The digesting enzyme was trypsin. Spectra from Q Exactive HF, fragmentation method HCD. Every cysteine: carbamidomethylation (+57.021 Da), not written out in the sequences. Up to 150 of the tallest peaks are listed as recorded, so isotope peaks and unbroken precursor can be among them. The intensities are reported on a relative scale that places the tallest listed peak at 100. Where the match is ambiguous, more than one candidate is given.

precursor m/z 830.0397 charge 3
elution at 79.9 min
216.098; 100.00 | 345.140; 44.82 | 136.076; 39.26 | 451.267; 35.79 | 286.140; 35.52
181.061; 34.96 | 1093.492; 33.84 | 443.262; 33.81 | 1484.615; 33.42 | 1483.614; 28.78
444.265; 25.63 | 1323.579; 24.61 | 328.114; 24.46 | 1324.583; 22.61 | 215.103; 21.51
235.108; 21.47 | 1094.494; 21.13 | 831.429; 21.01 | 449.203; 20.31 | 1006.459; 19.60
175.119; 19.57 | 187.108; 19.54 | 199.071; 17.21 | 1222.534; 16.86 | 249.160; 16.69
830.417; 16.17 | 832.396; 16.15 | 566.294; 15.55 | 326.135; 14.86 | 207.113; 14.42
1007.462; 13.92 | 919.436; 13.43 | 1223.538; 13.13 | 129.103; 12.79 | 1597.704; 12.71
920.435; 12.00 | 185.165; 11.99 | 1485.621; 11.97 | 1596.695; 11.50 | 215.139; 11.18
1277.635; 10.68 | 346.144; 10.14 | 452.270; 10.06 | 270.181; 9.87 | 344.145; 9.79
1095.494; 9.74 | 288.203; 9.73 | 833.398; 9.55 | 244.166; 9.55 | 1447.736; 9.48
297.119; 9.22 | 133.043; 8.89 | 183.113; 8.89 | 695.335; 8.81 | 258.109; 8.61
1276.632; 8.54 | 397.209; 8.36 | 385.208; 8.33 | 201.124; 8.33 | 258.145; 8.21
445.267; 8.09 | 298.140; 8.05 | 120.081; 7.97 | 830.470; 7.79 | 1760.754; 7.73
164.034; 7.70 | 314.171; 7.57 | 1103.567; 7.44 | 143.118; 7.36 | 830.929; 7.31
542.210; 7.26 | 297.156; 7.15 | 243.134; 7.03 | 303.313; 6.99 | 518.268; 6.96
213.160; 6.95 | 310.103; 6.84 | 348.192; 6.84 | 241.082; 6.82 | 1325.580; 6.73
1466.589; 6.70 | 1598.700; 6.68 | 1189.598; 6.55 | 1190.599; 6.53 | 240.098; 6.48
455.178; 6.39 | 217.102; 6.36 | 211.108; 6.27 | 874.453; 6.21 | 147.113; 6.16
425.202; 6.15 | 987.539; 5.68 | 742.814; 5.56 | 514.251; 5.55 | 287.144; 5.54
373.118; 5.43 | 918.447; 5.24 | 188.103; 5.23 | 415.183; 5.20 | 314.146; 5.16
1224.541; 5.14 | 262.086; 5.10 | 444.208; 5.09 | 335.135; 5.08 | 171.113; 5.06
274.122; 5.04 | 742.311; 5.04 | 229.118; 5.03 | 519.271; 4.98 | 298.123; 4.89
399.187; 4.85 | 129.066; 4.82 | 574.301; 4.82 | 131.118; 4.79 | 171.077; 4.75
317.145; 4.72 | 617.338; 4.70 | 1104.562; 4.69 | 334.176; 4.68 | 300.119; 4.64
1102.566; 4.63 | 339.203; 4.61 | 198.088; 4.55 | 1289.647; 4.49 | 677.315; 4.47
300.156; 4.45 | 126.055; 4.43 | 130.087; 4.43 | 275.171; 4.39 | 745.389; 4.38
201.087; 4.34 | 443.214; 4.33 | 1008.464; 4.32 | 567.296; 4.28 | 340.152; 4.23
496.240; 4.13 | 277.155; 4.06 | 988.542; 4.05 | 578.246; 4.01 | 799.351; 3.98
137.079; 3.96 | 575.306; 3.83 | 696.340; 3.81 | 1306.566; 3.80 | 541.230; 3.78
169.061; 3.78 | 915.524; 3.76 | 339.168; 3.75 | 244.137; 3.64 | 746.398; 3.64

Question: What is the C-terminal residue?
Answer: Residue: arginine (R).

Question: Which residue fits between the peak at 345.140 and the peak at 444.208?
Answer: The difference is 99.068, which corresponds to valine (V), residue mass 99.068.

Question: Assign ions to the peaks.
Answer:
m/z 133.043: imm(C(cam))
m/z 136.076: imm(Y)
m/z 137.079: imm(Y)+i
m/z 143.118: int. VA-28
m/z 171.113: int. VA
m/z 175.119: y1
m/z 187.108: int. VD-28
m/z 188.103: a2
m/z 198.088: b2-18
m/z 199.071: b2-17
m/z 201.124: int. EV-28
m/z 207.113: int. AY-28
m/z 211.108: int. EV-18
m/z 215.103: int. VD
m/z 216.098: b2
m/z 217.102: b2+i
m/z 229.118: int. EV
m/z 235.108: int. AY
m/z 240.098: int. QE-18
m/z 249.160: int. YI-28
m/z 258.109: int. QE
m/z 262.086: int. CT
m/z 274.122: int. IC
m/z 277.155: int. YI
m/z 286.140: int. DVA
m/z 287.144: int. DVA+i
m/z 288.203: y2
m/z 314.171: int. VDV
m/z 317.145: a3
m/z 326.135: int. EVD-18
m/z 328.114: b3-17
m/z 334.176: int. VAY
m/z 339.168: y5-18^2
m/z 344.145: int. EVD
m/z 345.140: b3
m/z 346.144: b3+i
m/z 348.192: int. AYI
m/z 385.208: int. VDVA
m/z 443.214: int. EVDV
m/z 444.208: b4
m/z 449.203: int. DVAY
m/z 451.267: y3
m/z 452.270: y3+i
m/z 541.230: b5-18
m/z 542.210: b5-17
m/z 566.294: y4
m/z 567.296: y4+i
m/z 695.335: y5
m/z 696.340: y5+i
m/z 742.311: y12^2
m/z 742.814: y12^2+i
m/z 832.396: y6
m/z 833.398: y6+i
m/z 919.436: y7
m/z 920.435: y7+i
m/z 1006.459: y8
m/z 1007.462: y8+i
m/z 1008.464: y8+2i
m/z 1093.492: y9
m/z 1094.494: y9+i
m/z 1095.494: y9+2i
m/z 1222.534: y10
m/z 1223.538: y10+i
m/z 1224.541: y10+2i
m/z 1306.566: y11-17
m/z 1323.579: y11
m/z 1324.583: y11+i
m/z 1325.580: y11+2i
m/z 1466.589: y12-17
m/z 1483.614: y12
m/z 1484.615: y12+i
m/z 1485.621: y12+2i
m/z 1596.695: y13
m/z 1597.704: y13+i
m/z 1598.700: y13+2i

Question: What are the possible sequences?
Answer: SQEVDVAYICTESSSHEDYIR 0.99